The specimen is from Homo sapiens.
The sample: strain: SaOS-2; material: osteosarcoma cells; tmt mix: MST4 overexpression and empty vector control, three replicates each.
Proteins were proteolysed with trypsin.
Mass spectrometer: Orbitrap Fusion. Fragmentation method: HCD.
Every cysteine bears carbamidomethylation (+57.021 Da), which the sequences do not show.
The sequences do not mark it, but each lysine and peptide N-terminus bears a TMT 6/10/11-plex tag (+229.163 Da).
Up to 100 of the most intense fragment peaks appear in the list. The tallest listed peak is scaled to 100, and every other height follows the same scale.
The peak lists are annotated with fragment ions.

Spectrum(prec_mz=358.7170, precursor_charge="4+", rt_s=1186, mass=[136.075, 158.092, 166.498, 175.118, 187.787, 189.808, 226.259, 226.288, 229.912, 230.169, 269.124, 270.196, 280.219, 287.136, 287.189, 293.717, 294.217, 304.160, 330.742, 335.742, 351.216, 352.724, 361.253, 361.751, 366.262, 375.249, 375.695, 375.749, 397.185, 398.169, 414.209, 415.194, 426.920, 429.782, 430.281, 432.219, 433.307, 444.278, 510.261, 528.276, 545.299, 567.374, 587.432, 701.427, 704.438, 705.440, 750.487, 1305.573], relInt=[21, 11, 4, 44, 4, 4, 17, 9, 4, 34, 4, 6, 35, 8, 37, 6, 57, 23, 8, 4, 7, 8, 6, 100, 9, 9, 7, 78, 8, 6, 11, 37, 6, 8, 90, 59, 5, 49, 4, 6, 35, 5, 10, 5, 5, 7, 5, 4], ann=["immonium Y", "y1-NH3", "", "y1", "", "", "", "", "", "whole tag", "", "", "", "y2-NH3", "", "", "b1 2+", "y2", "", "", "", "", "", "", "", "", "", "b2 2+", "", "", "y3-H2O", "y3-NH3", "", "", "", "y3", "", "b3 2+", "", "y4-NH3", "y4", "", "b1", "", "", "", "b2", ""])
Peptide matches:
1) KYHLQER (99%)
Formula: C59[13C]8H108N16[15N]2O16
Calculated mass: 1430.8400 Da
Intensity explained: 53%
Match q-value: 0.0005
Source protein: Choline-phosphate cytidylyltransferase A (PCYT1A, P49585)
Residues: 239-245
Measured neutral mass: 1430.839 Da
Stretches of unproven order: none